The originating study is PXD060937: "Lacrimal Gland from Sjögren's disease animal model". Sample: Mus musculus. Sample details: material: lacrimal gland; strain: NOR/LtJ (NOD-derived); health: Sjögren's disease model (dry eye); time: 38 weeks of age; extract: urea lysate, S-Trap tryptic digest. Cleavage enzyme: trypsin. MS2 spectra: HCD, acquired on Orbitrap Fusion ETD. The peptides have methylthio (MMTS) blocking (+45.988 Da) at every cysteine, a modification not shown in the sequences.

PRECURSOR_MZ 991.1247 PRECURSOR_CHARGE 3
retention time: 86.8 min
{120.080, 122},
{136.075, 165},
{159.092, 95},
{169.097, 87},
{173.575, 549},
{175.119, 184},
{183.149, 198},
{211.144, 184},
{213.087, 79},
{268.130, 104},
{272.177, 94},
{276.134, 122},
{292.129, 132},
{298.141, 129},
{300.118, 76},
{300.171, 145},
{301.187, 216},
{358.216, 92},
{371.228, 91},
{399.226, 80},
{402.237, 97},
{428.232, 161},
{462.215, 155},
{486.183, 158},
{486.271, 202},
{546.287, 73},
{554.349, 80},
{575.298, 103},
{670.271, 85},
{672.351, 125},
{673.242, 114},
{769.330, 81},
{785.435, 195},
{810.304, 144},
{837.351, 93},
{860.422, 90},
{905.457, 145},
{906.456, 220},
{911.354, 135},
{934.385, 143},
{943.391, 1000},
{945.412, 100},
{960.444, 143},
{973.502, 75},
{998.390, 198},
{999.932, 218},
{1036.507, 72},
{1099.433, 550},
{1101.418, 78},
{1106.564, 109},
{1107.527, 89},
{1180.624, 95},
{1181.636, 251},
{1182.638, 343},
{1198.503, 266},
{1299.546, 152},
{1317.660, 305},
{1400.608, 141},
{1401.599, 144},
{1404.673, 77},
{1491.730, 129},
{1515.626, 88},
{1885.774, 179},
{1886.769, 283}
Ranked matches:
  TSPIFQWLIPDSADTTVTSTHCAYDR 99%
Mods: only the fixed ones
Chemical formula: C130H195N33O43S2
Matched intensity: 65%
Bonds covered: 16 of 25
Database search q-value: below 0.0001
Protein match: Deoxyribonuclease-1 (Dnase1, P49183)
Organism: Mus musculus
Order taken from the database: T1-I4, Q6-W7, P10-D11, S12-A13, C22-D25
Peak identities:
120.080	imm. F
136.075	imm. Y
159.092	imm. W
175.119	y(1)
183.149	internal PI-CO
211.144	internal PI
213.087	internal PD
268.130	b(3)-H2O
272.177	internal WL-CO
276.134	internal FQ
300.118	internal PDS
300.171	internal WL
358.216	internal PIF
371.228	a(4)
399.226	b(4)
428.232	internal QWL
462.215	internal FQW
486.183	internal PDSAD
486.271	internal PIFQ
546.287	b(5)
575.298	internal IFQW
672.351	internal PIFQW
673.242	y(5)
785.435	internal PIFQWL
810.304	y(6)
837.351	y(15)^2+
860.422	b(7)
911.354	y(7)
934.385	y(17)-H2O^2+
943.391	y(17)^2+
998.390	y(8)
999.932	y(18)^2+
1099.433	y(9)
1198.503	y(10)
1299.546	y(11)
1400.608	y(12)
1401.599	y(12) iso1
1515.626	y(13)
1885.774	y(17)
1886.769	y(17) iso1